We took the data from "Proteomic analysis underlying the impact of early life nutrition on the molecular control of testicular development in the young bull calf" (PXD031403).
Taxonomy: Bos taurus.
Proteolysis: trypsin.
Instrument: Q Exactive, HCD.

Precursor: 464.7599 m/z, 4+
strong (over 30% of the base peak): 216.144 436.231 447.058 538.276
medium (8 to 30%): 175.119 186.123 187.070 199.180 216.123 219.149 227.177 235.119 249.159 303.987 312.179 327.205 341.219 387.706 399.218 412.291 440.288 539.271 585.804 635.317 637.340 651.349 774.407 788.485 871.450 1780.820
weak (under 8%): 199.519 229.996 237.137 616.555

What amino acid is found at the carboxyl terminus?
R (arginine).

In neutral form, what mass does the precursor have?
1855.010 Da, from (m/z − 1.00728) × 4.

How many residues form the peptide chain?
Its length is 16 residues.

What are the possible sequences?
IINVFVDALPHVPEHR
Confidence: 0.99

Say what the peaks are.
175.119 y1, 187.070 int. DA, 199.180 a2, 227.177 b2, 235.119 int. PH, 237.137 int. HV, 312.179 y2, 327.205 int. INV, 341.219 b3, 387.706 y6^2+, 412.291 a4, 436.231 y7^2+, 440.288 b4, 538.276 y4, 585.804 y10^2+, 637.340 y5, 774.407 y6, 871.450 y7